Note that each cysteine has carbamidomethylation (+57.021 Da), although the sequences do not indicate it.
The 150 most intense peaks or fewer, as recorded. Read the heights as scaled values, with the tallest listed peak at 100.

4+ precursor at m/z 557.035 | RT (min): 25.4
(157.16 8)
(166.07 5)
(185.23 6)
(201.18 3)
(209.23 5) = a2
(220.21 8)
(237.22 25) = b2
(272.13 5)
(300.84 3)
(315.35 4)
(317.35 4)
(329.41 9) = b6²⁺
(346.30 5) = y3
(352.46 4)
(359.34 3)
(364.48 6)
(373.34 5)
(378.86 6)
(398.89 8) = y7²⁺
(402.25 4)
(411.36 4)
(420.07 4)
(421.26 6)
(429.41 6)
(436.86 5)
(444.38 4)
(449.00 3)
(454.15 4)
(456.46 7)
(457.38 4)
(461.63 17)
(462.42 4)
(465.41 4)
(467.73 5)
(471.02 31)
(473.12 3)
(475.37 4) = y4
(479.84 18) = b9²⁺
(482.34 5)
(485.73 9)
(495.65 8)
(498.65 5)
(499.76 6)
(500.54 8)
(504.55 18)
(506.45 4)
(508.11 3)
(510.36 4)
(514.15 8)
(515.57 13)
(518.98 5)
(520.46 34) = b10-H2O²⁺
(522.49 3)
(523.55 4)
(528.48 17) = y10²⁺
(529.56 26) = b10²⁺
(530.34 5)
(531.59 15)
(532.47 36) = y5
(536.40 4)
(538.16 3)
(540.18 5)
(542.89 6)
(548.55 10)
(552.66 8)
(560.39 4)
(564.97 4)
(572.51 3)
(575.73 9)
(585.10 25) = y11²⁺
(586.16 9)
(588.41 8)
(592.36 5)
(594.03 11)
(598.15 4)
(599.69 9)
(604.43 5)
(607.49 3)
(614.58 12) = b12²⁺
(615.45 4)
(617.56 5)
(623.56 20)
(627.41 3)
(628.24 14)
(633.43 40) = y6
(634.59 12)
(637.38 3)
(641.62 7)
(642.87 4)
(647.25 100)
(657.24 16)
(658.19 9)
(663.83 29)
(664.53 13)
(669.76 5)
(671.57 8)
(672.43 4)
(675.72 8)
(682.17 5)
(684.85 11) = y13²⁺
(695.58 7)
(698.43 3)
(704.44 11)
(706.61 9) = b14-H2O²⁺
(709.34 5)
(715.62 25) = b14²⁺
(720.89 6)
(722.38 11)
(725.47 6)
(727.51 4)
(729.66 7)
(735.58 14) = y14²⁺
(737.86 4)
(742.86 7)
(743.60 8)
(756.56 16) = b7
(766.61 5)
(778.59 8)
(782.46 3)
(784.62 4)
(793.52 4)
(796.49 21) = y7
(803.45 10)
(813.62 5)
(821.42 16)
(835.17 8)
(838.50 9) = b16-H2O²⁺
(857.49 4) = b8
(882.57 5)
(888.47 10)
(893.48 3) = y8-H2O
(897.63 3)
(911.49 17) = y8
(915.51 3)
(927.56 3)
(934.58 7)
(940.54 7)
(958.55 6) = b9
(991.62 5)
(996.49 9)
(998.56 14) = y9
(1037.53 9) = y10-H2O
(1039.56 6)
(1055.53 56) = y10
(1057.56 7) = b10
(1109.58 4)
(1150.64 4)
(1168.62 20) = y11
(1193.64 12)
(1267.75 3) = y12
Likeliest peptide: VHPEHGVTTVLGSDYTGEAKK
Posterior probability: 99%
Bond coverage: 14 of 20; Order taken from the database: V1-H2, P3-G6, A19-K21

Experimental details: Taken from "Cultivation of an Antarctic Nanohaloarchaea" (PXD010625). The sample: run type: fraction series; organism: Candidatus Nanohaloarchaeum antarcticus with Halorubrum lacusprofundi (enrichment co-culture); material: cells (whole cell protein extract); extract: SDS-PAGE gel slice, in-gel trypsin digest; fraction: gel slice 52-95 kDa. enzyme=trypsin. MS/MS acquired on Orbitrap Fusion Lumos. Fragment m/z values are accurate only to about 0.5.